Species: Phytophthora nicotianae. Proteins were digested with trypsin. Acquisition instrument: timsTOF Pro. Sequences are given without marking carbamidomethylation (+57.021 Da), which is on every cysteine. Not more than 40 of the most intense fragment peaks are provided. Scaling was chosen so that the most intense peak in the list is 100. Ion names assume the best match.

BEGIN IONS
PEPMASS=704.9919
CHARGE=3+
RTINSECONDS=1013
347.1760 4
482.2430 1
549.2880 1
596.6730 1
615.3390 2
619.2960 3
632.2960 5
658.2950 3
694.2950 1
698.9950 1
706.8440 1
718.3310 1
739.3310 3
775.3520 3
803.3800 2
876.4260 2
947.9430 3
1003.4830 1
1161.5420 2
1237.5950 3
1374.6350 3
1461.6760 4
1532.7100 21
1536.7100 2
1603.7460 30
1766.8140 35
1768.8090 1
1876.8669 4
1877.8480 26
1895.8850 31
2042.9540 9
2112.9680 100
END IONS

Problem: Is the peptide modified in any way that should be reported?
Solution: None.

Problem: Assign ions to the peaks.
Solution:
  347.1760 b3
  619.2960 y10^2
  632.2960 y16^3
  698.9950 p-H2O^3
  739.3310 b7
  775.3520 y6
  947.9430 y16^2
  1003.4830 y8
  1237.5950 y10
  1374.6350 y11
  1461.6760 y12
  1532.7100 y13
  1603.7460 y14
  1766.8140 y15
  1876.8669 y16-H2O
  1877.8480 y16-NH3
  2112.9680 p

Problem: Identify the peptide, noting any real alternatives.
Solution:
1. AFQYAASHPHEVCPANWK 99%